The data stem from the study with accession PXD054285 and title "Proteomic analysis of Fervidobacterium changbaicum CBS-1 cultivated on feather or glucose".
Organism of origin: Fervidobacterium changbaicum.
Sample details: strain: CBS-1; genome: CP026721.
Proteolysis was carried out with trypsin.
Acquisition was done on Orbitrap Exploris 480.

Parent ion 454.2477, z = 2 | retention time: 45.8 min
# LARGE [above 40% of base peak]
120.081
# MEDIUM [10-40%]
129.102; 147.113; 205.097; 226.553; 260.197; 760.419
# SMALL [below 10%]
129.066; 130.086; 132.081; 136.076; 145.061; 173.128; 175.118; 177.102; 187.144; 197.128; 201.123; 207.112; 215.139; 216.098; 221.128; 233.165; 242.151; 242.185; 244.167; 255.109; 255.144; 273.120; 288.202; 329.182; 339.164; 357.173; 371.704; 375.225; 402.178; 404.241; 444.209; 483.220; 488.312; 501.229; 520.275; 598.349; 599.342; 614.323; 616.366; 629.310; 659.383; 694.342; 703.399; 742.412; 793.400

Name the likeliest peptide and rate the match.
* FGSQLDLK, confident

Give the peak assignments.
120.081 (immonium F) | 129.102 (y1-H2O) | 130.086 (y1-NH3) | 145.061 (int. GS) | 147.113 (y1) | 177.102 (a2) | 205.097 (b2) | 216.098 (int. SQ) | 242.151 (int. QL) | 242.185 (y2-H2O) | 255.109 (int. GSQ-H2O) | 260.197 (y2) | 273.120 (int. GSQ) | 329.182 (int. SQL) | 371.704 (y7-H2O++) | 375.225 (y3) | 402.178 (b4-H2O) | 444.209 (int. SQLD) | 488.312 (y4) | 599.342 (y5-NH3) | 616.366 (y5) | 703.399 (y6) | 742.412 (y7-H2O) | 760.419 (y7)

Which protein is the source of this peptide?
Aldo/keto reductase (CBS1_02535, A0ABX5QQV1), residues 24 to 31.

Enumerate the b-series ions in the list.
b2.

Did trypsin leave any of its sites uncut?
None present.

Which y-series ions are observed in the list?
y1, y2, y3, y4, y5, y6 and y7.